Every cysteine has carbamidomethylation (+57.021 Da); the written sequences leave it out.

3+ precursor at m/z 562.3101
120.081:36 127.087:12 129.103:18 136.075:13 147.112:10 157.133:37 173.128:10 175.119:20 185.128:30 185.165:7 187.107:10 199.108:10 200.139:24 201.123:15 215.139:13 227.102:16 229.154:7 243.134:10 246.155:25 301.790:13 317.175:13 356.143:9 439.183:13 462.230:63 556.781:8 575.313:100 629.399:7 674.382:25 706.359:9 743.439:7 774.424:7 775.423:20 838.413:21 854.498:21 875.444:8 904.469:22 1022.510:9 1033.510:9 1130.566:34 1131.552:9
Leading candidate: ALISVAPEETVLSQ[+0.9840]AR (very strong)
PTMs: deamidation on Q14
Monoisotopic mass: 1683.9043 Da
Precursor error: +2.5 ppm
Share of listed intensity explained: 62%
Bonds covered: 10 of 15
Protein: Amidase domain-containing protein (SMACR_07005, A0A8S8ZT19)
Location: 126-141
Precursor neutral mass: 1683.908 Da
Labelled peaks:
120.081 36 unassigned
127.087 12 unassigned
129.103 18 unassigned
136.075 13 unassigned
147.112 10 unassigned
157.133 37 a(2)+
173.128 10 IS-CO internal
175.119 20 y(1)+
185.128 30 b(2)+
185.165 7 unassigned
187.107 10 SV internal
199.108 10 PE-CO internal
200.139 24 unassigned
201.123 15 IS internal
215.139 13 unassigned
227.102 16 PE internal
229.154 7 unassigned
243.134 10 unassigned
246.155 25 y(2)+
301.790 13 unassigned
317.175 13 unassigned
356.143 9 PEE internal
439.183 13 unassigned
462.230 63 y(4)+
556.781 8 y(10)-H2O++
575.313 100 y(5)+
629.399 7 unassigned
674.382 25 y(6)+
706.359 9 unassigned
743.439 7 unassigned
774.424 7 unassigned
775.423 20 y(7)+
838.413 21 unassigned
854.498 21 unassigned
875.444 8 unassigned
904.469 22 y(8)+
1022.510 9 unassigned
1033.510 9 y(9)+
1130.566 34 y(10)+
1131.552 9 unassigned

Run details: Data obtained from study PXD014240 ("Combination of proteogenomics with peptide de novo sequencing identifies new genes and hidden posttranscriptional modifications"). This one is from Sordaria macrospora. Sample conditions: strain: R19027 (wild type); genotype: wild type; genome: PRJNA391581; material: mycelium; time: 7 days; medium: BMM liquid medium; method: trypsin digestion, pH 8. Enzymatic digestion was performed using trypsin.